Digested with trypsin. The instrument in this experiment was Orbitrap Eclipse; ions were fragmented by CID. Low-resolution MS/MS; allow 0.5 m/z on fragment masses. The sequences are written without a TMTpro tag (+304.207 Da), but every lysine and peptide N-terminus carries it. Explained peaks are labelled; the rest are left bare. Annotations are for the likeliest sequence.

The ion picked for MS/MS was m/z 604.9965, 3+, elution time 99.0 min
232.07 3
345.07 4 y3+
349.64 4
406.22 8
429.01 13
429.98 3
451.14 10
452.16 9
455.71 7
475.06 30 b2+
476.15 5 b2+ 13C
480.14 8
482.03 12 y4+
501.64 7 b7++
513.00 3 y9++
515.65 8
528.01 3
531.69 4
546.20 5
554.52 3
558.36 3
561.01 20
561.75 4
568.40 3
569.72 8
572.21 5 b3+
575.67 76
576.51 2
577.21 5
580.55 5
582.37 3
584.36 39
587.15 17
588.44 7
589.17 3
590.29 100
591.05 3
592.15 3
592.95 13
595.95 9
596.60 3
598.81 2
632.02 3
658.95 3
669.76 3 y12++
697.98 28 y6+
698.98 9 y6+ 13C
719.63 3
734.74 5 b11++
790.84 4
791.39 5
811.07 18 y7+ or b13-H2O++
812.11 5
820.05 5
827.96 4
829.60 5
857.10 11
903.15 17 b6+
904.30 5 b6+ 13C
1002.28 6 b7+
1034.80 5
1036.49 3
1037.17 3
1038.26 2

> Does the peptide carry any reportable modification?
No, nothing to report.

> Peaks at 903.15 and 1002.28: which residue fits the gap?
Gap: 99.13 | Match: valine (V) | Residue mass: 99.07

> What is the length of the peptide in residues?
Peptide length = 14 residues.

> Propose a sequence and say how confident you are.
AVPSEDVLSEHLGR, probability 99%

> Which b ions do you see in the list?
b2, b3, b6, b7 and b11.

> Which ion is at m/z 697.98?
The peak at m/z 697.98 belongs to y6+, i.e. the last 6 residues (SEHLGR), charge 1+.

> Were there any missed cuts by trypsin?
Count: 0.

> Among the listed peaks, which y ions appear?
y3, y4, y6, y9 and y12.